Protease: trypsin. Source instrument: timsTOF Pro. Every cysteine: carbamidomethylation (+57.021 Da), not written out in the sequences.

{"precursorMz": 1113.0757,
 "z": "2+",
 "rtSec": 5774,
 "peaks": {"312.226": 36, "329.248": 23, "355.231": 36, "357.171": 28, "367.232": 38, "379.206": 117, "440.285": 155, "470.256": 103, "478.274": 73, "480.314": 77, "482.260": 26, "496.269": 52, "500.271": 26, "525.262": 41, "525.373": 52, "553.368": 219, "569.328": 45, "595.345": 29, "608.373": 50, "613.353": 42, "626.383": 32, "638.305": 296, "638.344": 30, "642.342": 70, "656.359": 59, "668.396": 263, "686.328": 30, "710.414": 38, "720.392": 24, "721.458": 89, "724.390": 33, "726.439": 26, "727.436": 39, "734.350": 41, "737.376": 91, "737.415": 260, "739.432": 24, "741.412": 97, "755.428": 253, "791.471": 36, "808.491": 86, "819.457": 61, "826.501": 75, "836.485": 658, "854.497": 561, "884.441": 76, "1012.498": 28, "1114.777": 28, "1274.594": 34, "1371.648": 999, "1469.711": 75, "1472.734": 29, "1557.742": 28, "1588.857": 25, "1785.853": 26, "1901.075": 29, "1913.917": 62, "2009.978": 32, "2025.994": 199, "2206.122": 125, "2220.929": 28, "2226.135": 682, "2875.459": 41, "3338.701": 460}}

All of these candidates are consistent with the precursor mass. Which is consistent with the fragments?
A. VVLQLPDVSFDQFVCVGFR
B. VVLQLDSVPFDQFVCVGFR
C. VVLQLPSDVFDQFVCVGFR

B = VVLQLDSVPFDQFVCVGFR. Matched b and y ions stand at 12 for A, 18 for B and 12 for C.

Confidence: 99%
What each peak is: 312.23: b3 | 355.23: int. LQL | 379.21: y3 | 440.29: b4 | 470.26: int. LQLD | 478.27: y4 | 525.37: a5 | 553.37: b5 | 638.31: y5 | 668.40: b6 | 686.33: y11^2 | 727.44: a7 | 734.35: int. PFDQFV | 737.38: y6 | 737.42: b7-H2O | 755.43: b7 | 826.50: a8 | 836.49: b8-H2O | 854.50: b8 | 884.44: y7 | 1012.50: y8 | 1274.59: y10 | 1371.65: y11 | 1557.74: y13 | 1785.85: y15 | 1913.92: y16 | 2009.98: y17-NH3